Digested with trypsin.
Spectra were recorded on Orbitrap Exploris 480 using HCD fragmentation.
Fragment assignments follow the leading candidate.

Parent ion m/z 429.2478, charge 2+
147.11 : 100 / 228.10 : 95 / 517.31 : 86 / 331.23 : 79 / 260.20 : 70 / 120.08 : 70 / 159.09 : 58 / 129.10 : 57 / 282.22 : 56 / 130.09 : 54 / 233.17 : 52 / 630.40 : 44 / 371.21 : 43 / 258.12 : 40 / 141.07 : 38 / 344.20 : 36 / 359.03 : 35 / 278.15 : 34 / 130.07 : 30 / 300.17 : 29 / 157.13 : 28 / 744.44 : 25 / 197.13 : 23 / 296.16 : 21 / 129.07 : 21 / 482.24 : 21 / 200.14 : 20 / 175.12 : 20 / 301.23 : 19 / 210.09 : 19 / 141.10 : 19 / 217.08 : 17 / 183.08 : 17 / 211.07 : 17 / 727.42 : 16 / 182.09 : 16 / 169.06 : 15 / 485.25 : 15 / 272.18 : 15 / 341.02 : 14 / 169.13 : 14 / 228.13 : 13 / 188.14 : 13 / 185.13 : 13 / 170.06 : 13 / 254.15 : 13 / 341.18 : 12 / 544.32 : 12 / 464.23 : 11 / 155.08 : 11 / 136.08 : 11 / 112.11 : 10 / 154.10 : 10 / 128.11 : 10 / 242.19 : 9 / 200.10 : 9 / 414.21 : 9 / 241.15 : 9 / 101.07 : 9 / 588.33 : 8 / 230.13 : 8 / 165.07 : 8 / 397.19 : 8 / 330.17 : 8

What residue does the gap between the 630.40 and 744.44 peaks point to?
Observed 114.04, residue mass 114.04, matched to asparagine (N).

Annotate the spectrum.
- 147.11: y1
- 260.20: y2
- 331.23: y3
- 517.31: y4
- 630.40: y5
- 744.44: y6
- 228.10: b2
- 341.18: b3
- 129.10: y1-H2O
- 130.09: y1-NH3
- 242.19: y2-H2O
- 727.42: y6-NH3
- 210.09: b2-H2O
- 211.07: b2-NH3
- 200.10: a2
- 371.21: IWA internal
- 414.21: NIW internal
- 485.25: NIWA internal
- 159.09: Imm-W

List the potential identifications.
(+42.01)-ANIWALK (confidence 85%)